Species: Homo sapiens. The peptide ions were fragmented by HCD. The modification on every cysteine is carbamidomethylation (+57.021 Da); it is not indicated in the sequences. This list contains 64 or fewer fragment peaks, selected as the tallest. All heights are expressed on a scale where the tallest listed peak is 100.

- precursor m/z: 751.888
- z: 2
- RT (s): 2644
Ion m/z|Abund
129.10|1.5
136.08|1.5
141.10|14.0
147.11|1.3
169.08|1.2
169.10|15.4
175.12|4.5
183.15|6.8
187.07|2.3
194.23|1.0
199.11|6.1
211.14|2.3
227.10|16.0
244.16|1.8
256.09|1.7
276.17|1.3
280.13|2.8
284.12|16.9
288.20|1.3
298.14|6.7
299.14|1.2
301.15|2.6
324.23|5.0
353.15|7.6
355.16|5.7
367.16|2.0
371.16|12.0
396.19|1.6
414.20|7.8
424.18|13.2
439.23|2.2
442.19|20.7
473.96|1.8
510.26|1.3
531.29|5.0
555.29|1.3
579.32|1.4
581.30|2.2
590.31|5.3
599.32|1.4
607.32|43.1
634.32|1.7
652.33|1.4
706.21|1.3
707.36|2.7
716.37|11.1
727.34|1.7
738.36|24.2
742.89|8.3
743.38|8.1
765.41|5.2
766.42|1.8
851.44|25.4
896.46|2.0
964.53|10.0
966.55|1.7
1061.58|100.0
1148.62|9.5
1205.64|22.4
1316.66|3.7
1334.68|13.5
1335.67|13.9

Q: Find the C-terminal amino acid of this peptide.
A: It is arginine (R).

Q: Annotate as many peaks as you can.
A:
175.12	y(1) +R
276.17	y(2) +T
439.23	y(3) +Y
510.26	y(4) +A
607.32	y(5) +P
738.36	y(6) +M
851.44	y(7) +L
964.53	y(8) +I
1061.58	y(9) +P
531.29	y(9)++
1148.62	y(10) +S
1205.64	y(11) +G
1334.68	y(12) +E
716.37	y(13)++ +P
169.10	b(2) +AP
298.14	b(3) +E
355.16	b(4) +G
442.19	b(5) +S
652.33	b(7) +PI
765.41	b(8) +L
896.46	b(9) +M
1316.66	y(12)-H2O
707.36	y(13)-H2O++
280.13	b(3)-H2O
424.18	b(5)-H2O
634.32	b(7)-H2O
141.10	a(2)
414.20	a(5)
742.89	precursor-H2O++
743.38	precursor-NH3++
183.15	PI-CO internal
187.07	EG internal
199.11	PE-CO internal
211.14	PI internal
227.10	PE internal
284.12	PEG internal
324.23	PIL internal
371.16	PEGS internal
581.30	PEGSPI internal
136.08	Y immonium

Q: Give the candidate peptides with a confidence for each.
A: APEGSPILMPAYTR
Assignment confidence: 0.99

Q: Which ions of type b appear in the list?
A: b2, b3, b4, b5, b7, b8 and b9.

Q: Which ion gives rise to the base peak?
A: The signal at m/z 1061.58 is annotated y(9): the last 9 residues (PILMPAYTR), charge 1+.

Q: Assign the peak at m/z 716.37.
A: m/z 716.37 is due to y(13)++, that is, the last 13 residues (PEGSPILMPAYTR), charge 2+.

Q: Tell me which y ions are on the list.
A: y1, y2, y3, y4, y5, y6, y7, y8, y9, y10, y11, y12 and y13.